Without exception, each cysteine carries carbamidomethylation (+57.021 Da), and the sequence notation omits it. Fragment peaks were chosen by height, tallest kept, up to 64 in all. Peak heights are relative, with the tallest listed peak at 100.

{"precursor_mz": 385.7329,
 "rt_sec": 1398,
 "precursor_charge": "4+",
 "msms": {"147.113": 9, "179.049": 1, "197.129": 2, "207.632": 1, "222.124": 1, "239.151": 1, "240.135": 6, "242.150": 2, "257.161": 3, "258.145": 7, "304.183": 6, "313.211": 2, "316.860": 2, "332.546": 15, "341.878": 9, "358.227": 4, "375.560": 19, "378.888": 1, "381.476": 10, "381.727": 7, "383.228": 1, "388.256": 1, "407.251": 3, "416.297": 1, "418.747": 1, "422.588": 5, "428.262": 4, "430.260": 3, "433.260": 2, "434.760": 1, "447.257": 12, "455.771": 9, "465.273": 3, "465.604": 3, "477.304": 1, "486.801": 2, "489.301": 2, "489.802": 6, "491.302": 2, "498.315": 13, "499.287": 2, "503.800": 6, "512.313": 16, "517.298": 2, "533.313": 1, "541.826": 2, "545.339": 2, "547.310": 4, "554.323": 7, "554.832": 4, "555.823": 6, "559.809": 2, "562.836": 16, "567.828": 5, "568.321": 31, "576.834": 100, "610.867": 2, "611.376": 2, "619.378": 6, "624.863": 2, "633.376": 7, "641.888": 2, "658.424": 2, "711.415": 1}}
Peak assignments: 147.113 y1 +K | 388.256 y3 +IQ | 517.298 y4 +E | 313.211 b2 +RR | 455.771 b8(2+) | 304.183 b8(3+) | 512.313 b9(2+) +I | 341.878 b9(3+) | 576.834 b10(2+) +E | 633.376 b11(2+) +I | 422.588 b11(3+) | 465.273 b12(3+) +Q | 257.161 y2-H2O | 258.145 y2-NH3 | 499.287 y4-H2O | 383.228 b6-NH3(2+) | 418.747 b7-NH3(2+) | 447.257 b8-NH3(2+) | 503.800 b9-NH3(2+) | 567.828 b10-H2O(2+) | 568.321 b10-NH3(2+) | 624.863 b11-NH3(2+) | 381.476 prec-NH3(4+) | 242.150 int(IQ) | 381.727 prec-NH3(4+)+i | 465.604 b12(3+)+i
Plausible peptides:
1) RRELRAAGIEIQK	98%
Mods: none; Bonds covered: 6 of 12

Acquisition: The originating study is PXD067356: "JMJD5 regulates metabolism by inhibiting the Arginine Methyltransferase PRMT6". The study covers Homo sapiens and Mus musculus. Sample conditions: genotype: JMJD5 catalytically dead mutant. Proteins were cut into peptides with trypsin. Spectra from Orbitrap Fusion Lumos, fragmentation method HCD.